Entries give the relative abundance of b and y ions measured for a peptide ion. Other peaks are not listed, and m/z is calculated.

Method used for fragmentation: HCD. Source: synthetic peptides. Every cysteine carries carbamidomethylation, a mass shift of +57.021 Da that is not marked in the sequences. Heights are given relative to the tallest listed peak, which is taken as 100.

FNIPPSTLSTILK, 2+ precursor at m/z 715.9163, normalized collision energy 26
147.113|2 (y1+)
260.197|1 (y2+)
262.119|60 (b2+)
375.203|12 (b3+)
472.255|1 (b4+)
474.329|1 (y4+)
480.292|2 (y9++)
528.819|100 (y10++)
561.361|1 (y5+)
585.361|5 (y11++)
775.492|1 (y7+)
862.524|1 (y8+)
959.577|13 (y9+)
1056.630|68 (y10+)
1169.714|4 (y11+)

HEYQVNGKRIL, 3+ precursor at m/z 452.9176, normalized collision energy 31
132.102|9 (y1+)
267.109|48 (b2+)
279.619|14 (b4++)
293.705|16 (y5++)
350.727|14 (y6++)
401.287|16 (y3+)
430.172|36 (b3+)
558.231|74 (b4+)
586.404|86 (y5+)
610.343|15 (y10++)
657.299|11 (b5+)
700.446|100 (y6+)
799.515|26 (y7+)

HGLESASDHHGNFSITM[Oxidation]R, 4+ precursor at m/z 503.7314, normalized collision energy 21
175.119|2 (y1+)
195.088|1 (b2+)
212.105|9 (y3++)
268.647|14 (y4++)
308.172|2 (b3+)
312.163|7 (y5++)
322.154|7 (y2+)
341.661|2 (b7++)
385.697|8 (y6++)
405.861|2 (y10+++)
414.846|24 (b12+++)
423.202|100 (y3+)
437.214|6 (b4+)
444.203|1 (y11+++)
463.869|53 (b13+++)
471.229|1 (y8++)
473.214|6 (y12+++)
492.880|96 (b14+++)
496.893|2 (y13+++)
524.246|9 (b5+)
525.904|7 (y14+++)
530.575|10 (b15+++)
536.286|67 (y4+)
539.759|1 (y9++)
564.257|5 (b16+++)
564.745|3 (b11++)
595.283|6 (b6+)
606.613|1 (y16+++)
608.288|4 (y10++)
613.269|2 (b17+++)
621.766|34 (b12++)
623.318|35 (y5+)
625.620|5 (y17+++)
665.802|6 (y11++)
682.315|2 (b7+)
695.300|30 (b13++)
709.318|23 (y12++)
738.816|34 (b14++)
744.836|4 (y13++)
770.387|5 (y6+)
788.352|2 (y14++)
795.358|3 (b15++)
797.342|3 (b8+)
934.401|2 (b9+)

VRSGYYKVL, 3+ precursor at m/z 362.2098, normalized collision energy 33
132.102|13 (y1+)
172.108|1 (b3++)
200.619|1 (b4++)
231.170|9 (y2+)
261.668|1 (y4++)
343.209|11 (b3+)
359.265|22 (y3+)
400.230|100 (b4+)
427.730|5 (b7++)
477.264|6 (b8++)
493.277|1 (y8++)
522.329|10 (y4+)
563.294|26 (b5+)
726.357|11 (b6+)
854.452|6 (b7+)

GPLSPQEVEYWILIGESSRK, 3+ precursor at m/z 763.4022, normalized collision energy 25
147.113|1 (y1+)
155.081|13 (b2+)
268.166|10 (b3+)
332.175|1 (y6++)
355.198|21 (b4+)
388.717|2 (y7++)
445.259|2 (y8++)
477.278|1 (y4+)
594.840|1 (y10++)
606.321|2 (y5+)
663.342|13 (y6+)
740.893|1 (y12++)
776.426|7 (y7+)
790.428|4 (y13++)
854.949|3 (y14++)
889.510|7 (y8+)
918.978|3 (y15++)
967.505|100 (y16++)
1011.021|46 (y17++)
1067.563|13 (y18++)
1100.526|3 (b10+)
1188.674|1 (y10+)
1286.605|3 (b11+)
1351.737|1 (y11+)
1399.689|2 (b12+)
1512.773|1 (b13+)

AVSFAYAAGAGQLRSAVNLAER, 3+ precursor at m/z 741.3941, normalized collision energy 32
171.113|18 (b2+)
175.119|9 (y1+)
258.145|13 (b3+)
405.213|4 (b4+)
476.250|4 (b5+)
639.314|3 (b6+)
657.368|11 (y12++)
692.886|8 (y13++)
721.397|44 (y14++)
756.916|69 (y15++)
792.434|84 (y16++)
859.463|5 (y8+)
873.966|100 (y17++)
909.484|77 (y18++)
983.019|20 (y19++)
1026.535|64 (y20++)

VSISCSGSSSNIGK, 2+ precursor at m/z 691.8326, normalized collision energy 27
147.113|6 (y1+)
187.108|20 (b2+)
204.134|27 (y2+)
300.192|6 (b3+)
317.218|4 (y3+)
387.224|12 (b4+)
431.261|4 (y4+)
498.724|16 (y10++)
518.293|7 (y5+)
542.240|16 (y11++)
598.782|22 (y12++)
605.325|9 (y6+)
634.286|3 (b6+)
642.298|8 (y13++)
691.308|23 (b7+)
749.379|37 (y8+)
836.411|58 (y9+)
996.441|51 (y10+)
1066.447|7 (b11+)
1083.474|100 (y11+)
1179.531|4 (b12+)
1196.558|16 (y12+)
1283.590|8 (y13+)

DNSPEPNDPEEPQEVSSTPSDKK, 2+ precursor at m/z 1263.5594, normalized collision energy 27
230.077|3 (b2+)
275.208|29 (y2+)
317.109|7 (b3+)
390.235|4 (y3+)
543.205|21 (b5+)
574.320|42 (y5+)
640.257|12 (b6+)
675.367|7 (y6+)
754.300|7 (b7+)
762.399|11 (y7+)
829.399|12 (y15++)
849.431|30 (y8+)
869.327|73 (b8+)
948.500|12 (y9+)
992.461|100 (y18++)
1077.542|3 (y10+)
1095.422|4 (b10+)
1105.508|46 (y20++)
1149.024|16 (y21++)
1206.046|24 (y22++)
1224.465|18 (b11+)
1302.654|46 (y12+)
1431.696|9 (y13+)
1657.792|88 (y15+)
1677.688|5 (b15+)
1772.818|3 (y16+)
1952.799|4 (b18+)
1983.914|6 (y18+)

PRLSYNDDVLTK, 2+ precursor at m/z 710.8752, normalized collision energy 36
147.113|22 (y1+)
248.160|37 (y2+)
254.161|7 (b2+)
361.245|11 (y3+)
366.195|3 (b6++)
367.245|2 (b3+)
423.709|7 (b7++)
454.277|2 (b4+)
460.313|6 (y4+)
481.222|31 (b8++)
530.757|3 (b9++)
575.340|2 (y5+)
617.341|3 (b5+)
637.822|1 (b11++)
731.383|4 (b6+)
846.410|18 (b7+)
961.437|100 (b8+)
1054.505|1 (y9+)
1060.506|32 (b9+)
1167.589|2 (y10+)
1173.590|12 (b10+)
1274.638|1 (b11+)

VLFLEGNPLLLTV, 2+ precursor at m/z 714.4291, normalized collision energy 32
118.086|7 (y1+)
213.160|84 (b2+)
219.134|100 (y2+)
332.218|6 (y3+)
360.228|44 (b3+)
473.312|9 (b4+)
602.355|9 (b5+)
655.439|6 (y6+)
659.376|6 (b6+)
773.419|52 (b7+)
826.503|2 (y8+)
870.472|19 (b8+)
955.546|2 (y9+)
983.556|31 (b9+)
1096.640|15 (b10+)

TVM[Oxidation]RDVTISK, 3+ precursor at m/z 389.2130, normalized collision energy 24
147.113|6 (y1+)
174.118|1 (y3++)
201.123|11 (b2+)
224.642|2 (y4++)
234.145|13 (y2+)
252.634|1 (b4++)
310.147|5 (b5++)
347.229|5 (y3+)
359.681|2 (b6++)
409.740|3 (y7++)
448.277|12 (y4+)
483.258|100 (y8++)
532.792|33 (y9++)
547.345|2 (y5+)
619.287|5 (b5+)
662.372|1 (y6+)
718.355|3 (b6+)
819.403|5 (b7+)

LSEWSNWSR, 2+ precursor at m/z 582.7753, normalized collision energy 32
175.119|21 (y1+)
201.123|100 (b2+)
262.151|25 (y2+)
330.166|10 (b3+)
418.196|8 (y6++)
448.230|20 (y3+)
516.245|2 (b4+)
526.233|3 (y8++)
562.273|24 (y4+)
603.277|2 (b5+)
649.305|96 (y5+)
835.385|98 (y6+)
964.427|67 (y7+)
1051.459|75 (y8+)